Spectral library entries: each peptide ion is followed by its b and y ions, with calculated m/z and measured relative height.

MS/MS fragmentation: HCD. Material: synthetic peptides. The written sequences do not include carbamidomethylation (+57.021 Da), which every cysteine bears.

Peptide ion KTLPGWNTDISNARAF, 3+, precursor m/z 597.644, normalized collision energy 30
pic 166.086 / 9 = y1, pic 230.150 / 4 = b2,
pic 237.123 / 2 = y2, pic 333.172 / 3 = y6++,
pic 343.234 / 24 = b3, pic 389.714 / 3 = y7++,
pic 393.224 / 7 = y3, pic 399.219 / 1 = b7++,
pic 440.287 / 2 = b4, pic 449.743 / 4 = b8++,
pic 464.262 / 15 = y4, pic 497.308 / 4 = b5,
pic 507.256 / 3 = b9++, pic 578.305 / 32 = y5,
pic 607.314 / 8 = b11++, pic 665.337 / 100 = y6,
pic 676.323 / 2 = y12++, pic 683.388 / 9 = b6,
pic 724.849 / 13 = y13++, pic 777.905 / 1 = b14++,
pic 778.421 / 31 = y7, pic 781.392 / 3 = y14++,
pic 797.430 / 7 = b7, pic 813.423 / 2 = b15++,
pic 831.915 / 5 = y15++, pic 893.448 / 20 = y8,
pic 898.478 / 2 = b8, pic 994.495 / 9 = y9,
pic 1013.505 / 26 = b9, pic 1108.538 / 3 = y10,
pic 1126.589 / 2 = b10

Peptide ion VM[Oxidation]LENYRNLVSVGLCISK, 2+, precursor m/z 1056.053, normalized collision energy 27
pic 147.113 / 17 = y1, pic 234.145 / 54 = y2,
pic 247.111 / 17 = b2, pic 347.229 / 28 = y3,
pic 507.260 / 58 = y4, pic 575.290 / 13 = b9++,
pic 620.344 / 16 = y5, pic 624.824 / 14 = b10++,
pic 677.365 / 100 = y6, pic 746.385 / 29 = b13++,
pic 776.433 / 26 = y7, pic 802.927 / 17 = b14++,
pic 811.938 / 29 = y14++, pic 863.466 / 84 = y8,
pic 933.001 / 25 = y16++, pic 962.534 / 13 = y9,
pic 1006.519 / 23 = y17++, pic 1149.572 / 17 = b9,
pic 1248.641 / 58 = b10, pic 1335.673 / 17 = b11,
pic 1434.741 / 65 = b12, pic 1604.846 / 19 = b14,
pic 1877.961 / 16 = b16

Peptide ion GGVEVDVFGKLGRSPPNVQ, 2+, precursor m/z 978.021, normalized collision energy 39
pic 115.050 / 2 = b2, pic 147.076 / 21 = y1,
pic 214.119 / 100 = b3, pic 246.145 / 7 = y2,
pic 343.161 / 74 = b4, pic 442.230 / 18 = b5,
pic 457.241 / 13 = y4, pic 554.293 / 82 = y5,
pic 557.257 / 24 = b6, pic 641.325 / 6 = y6,
pic 656.325 / 6 = b7, pic 797.426 / 7 = y7,
pic 854.448 / 43 = y8, pic 855.452 / 9 = b17++,
pic 949.510 / 6 = y18++, pic 967.532 / 44 = y9,
pic 1095.627 / 19 = y10, pic 1101.594 / 4 = b11,
pic 1152.648 / 83 = y11, pic 1299.717 / 91 = y12,
pic 1314.716 / 5 = b13, pic 1398.785 / 35 = y13,
pic 1401.749 / 4 = b14, pic 1513.812 / 47 = y14,
pic 1595.854 / 3 = b16, pic 1612.881 / 14 = y15,
pic 1741.923 / 4 = y16

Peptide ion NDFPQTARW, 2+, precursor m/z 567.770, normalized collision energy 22
pic 205.097 / 5 = y1, pic 230.077 / 27 = b2,
pic 361.198 / 4 = y2, pic 377.146 / 42 = b3,
pic 379.701 / 22 = y6++, pic 432.235 / 3 = y3,
pic 453.235 / 21 = y7++, pic 465.725 / 1 = b8++,
pic 474.198 / 1 = b4, pic 533.283 / 5 = y4,
pic 661.342 / 6 = y5, pic 758.394 / 100 = y6,
pic 905.463 / 13 = y7, pic 930.443 / 3 = b8,
pic 1020.490 / 1 = y8

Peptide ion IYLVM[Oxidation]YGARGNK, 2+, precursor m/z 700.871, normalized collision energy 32
pic 147.113 / 4 = y1, pic 261.156 / 2 = y2,
pic 277.155 / 100 = b2, pic 318.177 / 3 = y3,
pic 390.239 / 35 = b3, pic 456.721 / 10 = y8++,
pic 489.307 / 4 = b4, pic 506.256 / 13 = y9++,
pic 545.315 / 4 = y5, pic 562.798 / 18 = y10++,
pic 602.337 / 25 = y6, pic 636.343 / 2 = b5,
pic 644.329 / 14 = y11++, pic 765.400 / 34 = y7,
pic 912.436 / 34 = y8, pic 1011.504 / 23 = y9,
pic 1124.588 / 15 = y10, pic 1287.651 / 2 = y11

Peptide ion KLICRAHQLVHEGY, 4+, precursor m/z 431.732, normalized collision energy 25
pic 182.081 / 57 = y1, pic 239.103 / 29 = y2,
pic 293.838 / 7 = b7+++, pic 336.524 / 21 = b8+++,
pic 368.145 / 7 = y3, pic 423.211 / 93 = y7++,
pic 440.253 / 79 = b7++, pic 452.928 / 29 = b11+++,
pic 494.914 / 36 = y12+++, pic 495.942 / 29 = b12+++,
pic 504.282 / 21 = b8++, pic 505.204 / 7 = y4,
pic 514.949 / 79 = b13+++, pic 527.259 / 7 = y9++,
pic 532.609 / 100 = y13+++, pic 604.273 / 29 = y5,
pic 610.358 / 29 = b10++, pic 717.357 / 21 = y6